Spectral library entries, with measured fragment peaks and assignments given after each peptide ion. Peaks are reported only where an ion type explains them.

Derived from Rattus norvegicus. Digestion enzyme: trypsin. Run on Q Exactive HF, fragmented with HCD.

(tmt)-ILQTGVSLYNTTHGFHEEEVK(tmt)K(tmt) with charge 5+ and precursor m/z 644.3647
101.0717 12 Imm-Q
110.0716 16 Imm-H
136.0759 43 Imm-Y
173.1287 28 internal-SL-CO
201.1241 9 internal-SL
230.1703 19 tag ion
278.1144 9 internal-YN
343.2600 23 b1+
376.2766 24 y1+
416.8021 7 y3++
456.3401 40 b2+
481.3274 7 y4++
545.8481 11 y5++
566.6500 24 y10+++
584.3982 44 b3+
600.3396 14 y11+++
610.3721 13 y6++
634.0159 17 y12+++
672.0332 42 y13+++
678.9017 28 y7++
685.4529 19 b4+
724.4614 9 b5-H2O+
726.3870 76 y14+++
742.4673 100 b5+
752.4310 10 y8++
764.0809 21 y15+++
780.9468 46 y9++
793.0929 57 y16+++
813.5447 8 a6+
841.5376 31 b6+
849.4752 24 y10++
899.9965 15 y11++
910.5540 30 b7-H2O+
928.5716 20 b7+
950.5275 9 y12++
1007.5390 8 y13++
Probability: 99%

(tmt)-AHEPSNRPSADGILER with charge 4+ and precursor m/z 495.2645
102.0555 50 Imm-E
110.0717 39 Imm-H
112.0875 9 Imm-R-NH3
158.0926 6 y1-NH3+
175.1192 71 y1+
219.6370 31 b2++
230.1704 34 tag ion
273.2108 6 a1+
284.1580 20 b3++
301.2080 26 b1+
304.1626 8 y2+
410.2707 14 a2+
417.2456 21 y3+
438.2674 78 b2+
471.2496 15 y13+++
490.7599 7 prec-H2O++++
491.0151 10 prec-H2O++++ isotope
539.3157 8 a3+
567.3105 25 b3+
587.3521 29 y5+
614.3311 9 y11++
657.8453 40 y12++
696.3488 6 b11++
697.3612 9 y13-H2O++
697.8613 10 y13-NH3++
702.3864 9 y6+
706.3694 100 y13++
724.8593 12 b12++
957.4973 10 y9+
Probability: 99%

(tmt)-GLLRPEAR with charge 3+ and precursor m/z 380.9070
112.0874 44 Imm-R-NH3
158.0928 26 y1-NH3+
175.1192 100 y1+
230.1707 60 tag ion
236.6303 20 y4++
246.1563 64 y2+
287.1907 15 b1+
335.2337 32 b4++
372.2808 11 a2+
375.1991 10 y3+
400.2753 63 b2+
448.2833 34 b6++
472.2517 70 y4+
513.3626 22 b3+
611.3268 11 y5-NH3+
652.4379 14 b4-NH3+
Probability: 99%